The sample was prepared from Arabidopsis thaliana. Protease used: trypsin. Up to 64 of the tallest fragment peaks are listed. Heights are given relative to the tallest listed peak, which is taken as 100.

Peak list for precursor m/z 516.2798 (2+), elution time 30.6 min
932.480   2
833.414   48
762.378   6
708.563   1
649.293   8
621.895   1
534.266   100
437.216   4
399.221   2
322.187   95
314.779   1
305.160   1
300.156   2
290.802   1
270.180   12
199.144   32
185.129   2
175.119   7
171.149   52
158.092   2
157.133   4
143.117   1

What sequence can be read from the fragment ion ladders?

The precursor sits at m/z 516.2798 with charge 2+, so the neutral mass is 1030.545 Da.

y series, read from the C-terminus, beginning at water plus a proton (19.018):
y1 175.119: +156.101 = R
y2 322.187: +147.068 = F
y3 437.216: +115.029 = a gap consistent with D
y4 534.266: +97.050 = P
y5 649.293: +115.027 = D
y6 762.378: +113.085 = L/I
y7 833.414: +71.036 = A
y8 932.480: +99.066 = V
End of the y ladder to MH+: 99.07 = V

Beginning at a proton (1.007), read the b ions from the N-terminus:
b2 199.144: +198.137 = a gap consistent with V + V
b3 270.180: +71.036 = A

Sequence with mass gaps: VVALDP[115.029]FR. I and L are not distinguished.

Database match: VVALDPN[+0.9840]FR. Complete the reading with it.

The gap of 115.029 is N[+0.9840], calculated 115.027.
Peptide mass: 1030.545 Da (calculated).

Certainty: secure
Fragment ions:
- 534.266: y4
- 322.187: y2
- 171.149: a2
- 833.414: y7
- 199.144: b2
- 270.180: b3
- 649.293: y5
- 175.119: y1
- 762.378: y6
- 437.216: y3
- 157.133: int AL-CO
- 932.480: y8
- 300.156: int ALD
- 185.129: int AL
- 158.092: y1-NH3
- 399.221: int VALD
- 305.160: y2-NH3